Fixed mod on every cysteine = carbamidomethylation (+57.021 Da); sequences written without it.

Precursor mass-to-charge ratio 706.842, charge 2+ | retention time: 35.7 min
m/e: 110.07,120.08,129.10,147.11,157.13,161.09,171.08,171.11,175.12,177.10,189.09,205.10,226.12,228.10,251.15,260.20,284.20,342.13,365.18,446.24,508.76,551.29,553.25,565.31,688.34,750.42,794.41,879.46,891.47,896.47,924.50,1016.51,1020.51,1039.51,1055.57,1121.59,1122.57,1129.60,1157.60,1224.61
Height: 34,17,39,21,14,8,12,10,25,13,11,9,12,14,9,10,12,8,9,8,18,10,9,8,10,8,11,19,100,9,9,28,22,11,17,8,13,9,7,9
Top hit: STGFEPSQYLQR
Probability correct: 90%
Alternative assignments: none
Calculated mass: 1411.6732 Da | Explained intensity: 38% | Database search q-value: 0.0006 | Taxon: Bos taurus | Measured neutral mass: 1411.669 Da | Cleavage: one end was not made by the enzyme | Residues whose order the peaks leave open: S1-T2, G3-F4, S7-Q11
Matched peaks: y7 891.47, y1 175.12, y8 1020.51, imm(F) 120.08, b3-H2O 228.10, b2-H2O 171.08, y6 794.41, b2 189.09, y10 1224.61, a2 161.09, y7^2 446.24

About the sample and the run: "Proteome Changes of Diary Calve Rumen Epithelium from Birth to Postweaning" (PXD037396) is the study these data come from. In terms of species, the sample is from Bos taurus. Sample conditions: strain: Holstein; material: rumen epithelium. Proteolytic enzyme: trypsin. The peptide ions were fragmented by HCD; the mass spectrometer was Q Exactive HF.